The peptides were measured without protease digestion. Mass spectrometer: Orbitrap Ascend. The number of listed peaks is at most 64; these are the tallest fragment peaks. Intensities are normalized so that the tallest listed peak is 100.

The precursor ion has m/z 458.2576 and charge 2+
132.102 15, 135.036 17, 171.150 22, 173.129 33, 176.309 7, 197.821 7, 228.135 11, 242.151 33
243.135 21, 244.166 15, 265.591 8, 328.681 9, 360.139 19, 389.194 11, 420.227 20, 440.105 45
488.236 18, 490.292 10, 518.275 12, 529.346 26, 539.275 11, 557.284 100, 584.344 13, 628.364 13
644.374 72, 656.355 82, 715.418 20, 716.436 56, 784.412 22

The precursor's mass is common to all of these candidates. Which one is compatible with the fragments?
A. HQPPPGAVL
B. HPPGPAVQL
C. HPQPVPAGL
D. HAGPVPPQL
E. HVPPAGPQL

Best fit: B
Series b and y, matched ions: 3 for A, 7 for B, 4 for C, 4 for D and 4 for E.

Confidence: 0.99
Peaks accounted for: 132.102 = y1 | 584.344 = y6 | 389.194 = b4 | 557.284 = b6 | 656.355 = b7 | 328.681 = b7++ | 784.412 = b8 | 242.151 = y2-H2O | 243.135 = y2-NH3 | 539.275 = b6-H2O | 420.227 = internal PPGPA